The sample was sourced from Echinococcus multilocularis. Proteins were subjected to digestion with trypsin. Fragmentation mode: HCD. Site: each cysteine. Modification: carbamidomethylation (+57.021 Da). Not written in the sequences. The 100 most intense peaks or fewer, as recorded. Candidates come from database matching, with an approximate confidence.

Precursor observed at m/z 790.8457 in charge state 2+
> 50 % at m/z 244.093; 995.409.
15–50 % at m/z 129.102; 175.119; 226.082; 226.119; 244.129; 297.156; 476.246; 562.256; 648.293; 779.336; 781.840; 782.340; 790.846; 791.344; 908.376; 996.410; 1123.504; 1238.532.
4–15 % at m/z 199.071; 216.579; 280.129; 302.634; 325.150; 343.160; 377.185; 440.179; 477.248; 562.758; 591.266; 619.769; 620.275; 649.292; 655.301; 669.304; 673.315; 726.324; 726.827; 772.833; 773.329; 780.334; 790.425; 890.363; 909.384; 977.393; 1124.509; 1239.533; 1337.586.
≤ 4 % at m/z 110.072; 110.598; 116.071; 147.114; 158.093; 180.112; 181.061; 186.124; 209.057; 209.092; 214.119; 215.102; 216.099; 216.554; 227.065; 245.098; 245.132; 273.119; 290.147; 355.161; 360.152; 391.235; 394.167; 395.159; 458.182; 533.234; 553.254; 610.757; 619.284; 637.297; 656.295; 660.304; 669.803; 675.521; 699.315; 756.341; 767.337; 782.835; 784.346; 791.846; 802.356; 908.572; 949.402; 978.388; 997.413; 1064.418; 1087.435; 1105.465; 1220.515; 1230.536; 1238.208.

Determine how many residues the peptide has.
14 residues in total.

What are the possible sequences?
1. ENVDKSEMGDVSDR	99%

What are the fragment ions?
158.093 y1-NH3, 175.119 y1, 186.124 internal NV-CO, 214.119 internal NV, 215.102 internal VD, 216.099 a2, 226.082 b2-H2O, 227.065 b2-NH3, 244.093 b2, 244.129 internal DK, 245.098 b2 iso1, 245.132 internal DK iso1, 273.119 y2-NH3, 290.147 y2, 325.150 b3-H2O, 343.160 b3, 360.152 y3-NH3, 440.179 b4-H2O, 476.246 y4, 477.248 y4 iso1, 553.254 y10-H2O²⁺, 562.256 y10²⁺, 562.758 y10²⁺ iso1, 619.769 y11²⁺, 620.275 y11²⁺ iso1, 648.293 y6, 649.292 y6 iso1, 655.301 b6-H2O, 660.304 y12-H2O²⁺, 669.304 y12²⁺, 669.803 y12²⁺ iso1, 673.315 b6, 726.324 y13²⁺, 726.827 y13²⁺ iso1, 779.336 y7, 780.334 y7 iso1, 781.840 parent-H2O²⁺, 782.340 parent-H2O²⁺ iso1, 782.835 parent-H2O²⁺ iso2, 784.346 b7-H2O, 790.846 parent²⁺, 791.344 parent²⁺ iso1, 791.846 parent²⁺ iso2, 802.356 b7, 890.363 y8-H2O, 908.376 y8, 909.384 y8 iso1, 977.393 y9-H2O, 978.388 y9-H2O iso1, 995.409 y9, 996.410 y9 iso1, 997.413 y9 iso2, 1087.435 b10-H2O, 1123.504 y10, 1124.509 y10 iso1, 1220.515 y11-H2O, 1238.532 y11, 1239.533 y11 iso1

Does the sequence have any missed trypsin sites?
1 missed, following K5.

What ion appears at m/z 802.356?
What appears at m/z 802.356 is b7, namely the first 7 residues (ENVDKSE), charge 1+.